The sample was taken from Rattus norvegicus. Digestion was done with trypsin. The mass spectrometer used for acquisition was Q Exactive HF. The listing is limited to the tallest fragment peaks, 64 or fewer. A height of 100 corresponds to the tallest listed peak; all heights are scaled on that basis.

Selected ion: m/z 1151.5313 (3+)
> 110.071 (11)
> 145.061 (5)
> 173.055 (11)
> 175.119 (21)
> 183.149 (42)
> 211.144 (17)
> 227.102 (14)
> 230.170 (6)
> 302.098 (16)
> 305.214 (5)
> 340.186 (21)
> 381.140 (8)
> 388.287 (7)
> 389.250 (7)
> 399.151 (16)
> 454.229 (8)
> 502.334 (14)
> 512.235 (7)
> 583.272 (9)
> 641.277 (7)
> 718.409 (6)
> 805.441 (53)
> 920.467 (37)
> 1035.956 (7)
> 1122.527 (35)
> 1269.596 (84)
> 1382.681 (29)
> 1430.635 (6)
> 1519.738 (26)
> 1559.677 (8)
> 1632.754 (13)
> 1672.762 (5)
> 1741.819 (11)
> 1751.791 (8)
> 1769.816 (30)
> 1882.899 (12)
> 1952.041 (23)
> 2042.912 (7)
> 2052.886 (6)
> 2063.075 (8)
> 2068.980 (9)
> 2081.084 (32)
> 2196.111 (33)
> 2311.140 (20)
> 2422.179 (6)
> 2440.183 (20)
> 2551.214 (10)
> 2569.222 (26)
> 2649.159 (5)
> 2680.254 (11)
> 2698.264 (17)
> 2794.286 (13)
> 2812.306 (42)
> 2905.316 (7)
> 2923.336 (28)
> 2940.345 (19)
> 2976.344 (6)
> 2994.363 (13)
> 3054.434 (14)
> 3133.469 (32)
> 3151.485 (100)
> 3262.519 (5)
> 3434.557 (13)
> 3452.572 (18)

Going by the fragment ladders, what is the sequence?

The 3+ precursor ion, m/z 1151.5313, has neutral mass 3451.572 Da.

y ions read from the C-terminal end; the starting point is water plus a proton (19.018):
y1 175.119: +156.101 = R
y3 389.250: +214.131 = a gap that fits L/I + T (order open)
y4 502.334: +113.084 = L/I
y6 718.409: +216.075 = a gap that fits D + T, or E + S (order open)
y7 805.441: +87.032 = S
y8 920.467: +115.026 = D
y10 1122.527: +202.060 = a gap that fits A + M, or D + S (order open)
y11 1269.596: +147.069 = F
y12 1382.681: +113.085 = L/I
y13 1519.738: +137.057 = H
y14 1952.041: +432.303 = K(+304.21)
y15 2081.084: +129.043 = E
y16 2196.111: +115.027 = D
y17 2311.140: +115.029 = D
y18 2440.183: +129.043 = E
y19 2569.222: +129.039 = E
y20 2698.264: +129.042 = E
y21 2812.306: +114.042 = N
y23 3054.434: +242.128 = a gap that fits E + L/I (order open)
y24 3151.485: +97.051 = P
End of the y ladder to MH+: 301.09 = a gap that fits D + W (order open)

From a start of one proton (1.007), the b ions read from the N-terminal end:
b2 173.055: +172.048 = a gap that fits D + G (order open)
b3 302.098: +129.043 = E
b4 399.151: +97.053 = P
b5 512.235: +113.084 = L/I
b6 641.277: +129.042 = E

The steps fix [172.048]EPLENEEEDDEK(tmtpro)HLF[202.060]DS[216.075]L[214.131]R, where a mass stands for residues that they leave open. Mass does not tell L from I, so L stands for either.

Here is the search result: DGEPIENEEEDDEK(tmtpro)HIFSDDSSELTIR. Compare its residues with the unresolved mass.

172.048 Da is DG, whose residues add up to 172.048.
202.060 Da is SD, whose residues add up to 202.059.
216.075 Da is SE, whose residues add up to 216.075.
214.131 Da is TI, whose residues add up to 214.132.
Peptide mass: 3451.571 Da (calculated).

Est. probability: 0.99
Matched peaks: 110.071: imm(H), 145.061: a2, 173.055: b2, 175.119: y1, 183.149: int. PI-CO, 211.144: int. PI, 227.102: int. EP, 302.098: b3, 305.214: tag ion, 340.186: int. EPI, 381.140: b4-H2O, 389.250: y3, 399.151: b4, 454.229: int. PIEN, 502.334: y4, 512.235: b5, 583.272: int. PIENE, 641.277: b6, 718.409: y6, 805.441: y7, 920.467: y8, 1035.956: b15++, 1122.527: y10, 1269.596: y11, 1382.681: y12, 1519.738: y13, 1952.041: y14, 2052.886: b15-H2O, 2063.075: y15-H2O, 2081.084: y15, 2196.111: y16, 2311.140: y17, 2422.179: y18-H2O, 2440.183: y18, 2551.214: y19-H2O, 2569.222: y19, 2680.254: y20-H2O, 2698.264: y20, 2794.286: y21-H2O, 2812.306: y21, 2923.336: y22-H2O, 3054.434: y23, 3133.469: y24-H2O, 3151.485: y24, 3262.519: y25-H2O, 3452.572: precursor